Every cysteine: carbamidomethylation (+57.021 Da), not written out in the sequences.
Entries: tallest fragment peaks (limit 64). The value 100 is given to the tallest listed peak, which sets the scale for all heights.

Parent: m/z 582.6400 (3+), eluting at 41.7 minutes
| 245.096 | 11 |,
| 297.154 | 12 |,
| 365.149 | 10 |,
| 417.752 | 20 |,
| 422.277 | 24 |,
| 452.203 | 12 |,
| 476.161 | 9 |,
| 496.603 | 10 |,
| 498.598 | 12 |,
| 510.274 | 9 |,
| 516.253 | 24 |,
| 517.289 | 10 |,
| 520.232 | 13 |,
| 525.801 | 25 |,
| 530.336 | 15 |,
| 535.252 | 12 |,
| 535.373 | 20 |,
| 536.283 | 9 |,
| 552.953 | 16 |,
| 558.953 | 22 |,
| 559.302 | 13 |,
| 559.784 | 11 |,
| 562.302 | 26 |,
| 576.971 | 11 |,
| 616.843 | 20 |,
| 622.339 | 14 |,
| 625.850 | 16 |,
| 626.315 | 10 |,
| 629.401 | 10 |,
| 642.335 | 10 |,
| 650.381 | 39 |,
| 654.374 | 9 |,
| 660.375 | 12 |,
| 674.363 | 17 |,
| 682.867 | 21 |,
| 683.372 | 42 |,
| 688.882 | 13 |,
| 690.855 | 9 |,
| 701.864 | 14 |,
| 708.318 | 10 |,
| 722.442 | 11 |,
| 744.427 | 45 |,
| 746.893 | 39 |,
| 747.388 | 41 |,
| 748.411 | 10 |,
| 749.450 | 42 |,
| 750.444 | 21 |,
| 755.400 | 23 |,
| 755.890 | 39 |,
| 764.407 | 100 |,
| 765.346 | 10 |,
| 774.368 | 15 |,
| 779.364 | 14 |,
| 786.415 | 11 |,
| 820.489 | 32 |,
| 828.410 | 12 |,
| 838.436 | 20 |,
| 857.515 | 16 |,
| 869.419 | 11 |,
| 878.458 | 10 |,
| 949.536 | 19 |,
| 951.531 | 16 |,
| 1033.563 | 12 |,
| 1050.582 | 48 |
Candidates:
#1 AFYNSLTEAVDLFKK [0.99]
Molecular formula: C82H124N18O24
Monoisotopic mass: 1744.9036 Da
Mass error: -3.1 ppm
Explained intensity: 41%
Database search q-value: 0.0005
Precursor neutral mass: 1744.898 Da
Residues the ladder does not order: A1-F2, S5-L6, D11-L12, F13-K15
What each peak is:
* 422.28 = y3
* 517.29 = y9-NH3++
* 525.80 = y9++
* 576.97 = precursor-NH3+++
* 616.84 = y11-H2O++
* 625.85 = y11++
* 650.38 = y5
* 674.36 = y12-NH3++
* 682.87 = y12++
* 749.45 = y6
* 755.40 = y13-H2O++
* 755.89 = y13-NH3++
* 764.41 = y13++
* 779.36 = b7-H2O
* 820.49 = y7
* 949.54 = y8
* 1033.56 = y9-NH3
* 1050.58 = y9

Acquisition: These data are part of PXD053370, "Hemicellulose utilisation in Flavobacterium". Sample origin: Flavobacterium sp. F52. Sample details: strain: DSM2064 (UW101); material: whole cells; medium: minimal A medium with xyloglucan. The peptides result from digestion with trypsin. Note that the instrument was Orbitrap Fusion.